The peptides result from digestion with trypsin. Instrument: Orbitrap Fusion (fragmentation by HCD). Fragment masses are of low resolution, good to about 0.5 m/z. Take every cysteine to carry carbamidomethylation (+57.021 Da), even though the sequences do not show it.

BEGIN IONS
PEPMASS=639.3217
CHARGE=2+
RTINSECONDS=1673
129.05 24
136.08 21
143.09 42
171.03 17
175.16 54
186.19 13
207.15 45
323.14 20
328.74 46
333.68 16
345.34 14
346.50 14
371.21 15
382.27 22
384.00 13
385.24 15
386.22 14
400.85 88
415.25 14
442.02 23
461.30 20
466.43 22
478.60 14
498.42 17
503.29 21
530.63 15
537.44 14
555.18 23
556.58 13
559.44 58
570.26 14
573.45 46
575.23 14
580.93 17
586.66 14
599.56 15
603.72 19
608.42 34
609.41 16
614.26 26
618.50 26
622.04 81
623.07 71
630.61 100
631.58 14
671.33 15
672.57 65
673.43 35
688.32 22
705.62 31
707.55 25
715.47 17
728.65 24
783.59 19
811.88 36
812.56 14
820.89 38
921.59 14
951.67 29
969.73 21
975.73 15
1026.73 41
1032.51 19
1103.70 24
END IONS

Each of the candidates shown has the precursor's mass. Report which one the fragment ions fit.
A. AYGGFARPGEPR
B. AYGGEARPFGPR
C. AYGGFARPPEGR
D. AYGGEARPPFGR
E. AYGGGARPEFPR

B: AYGGEARPFGPR. Ion matches (b and y): 7 for A, 9 for B, 5 for C, 7 for D and 5 for E.

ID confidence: fairly confident, 90%
Peak labels: y1 at 175.16, y5 at 573.45, y7^2 at 400.85, b7 at 705.62, b11 at 1103.70, y7-NH3 at 783.59, a2 at 207.15, precursor-H2O^2 at 630.61, imm. Y at 136.08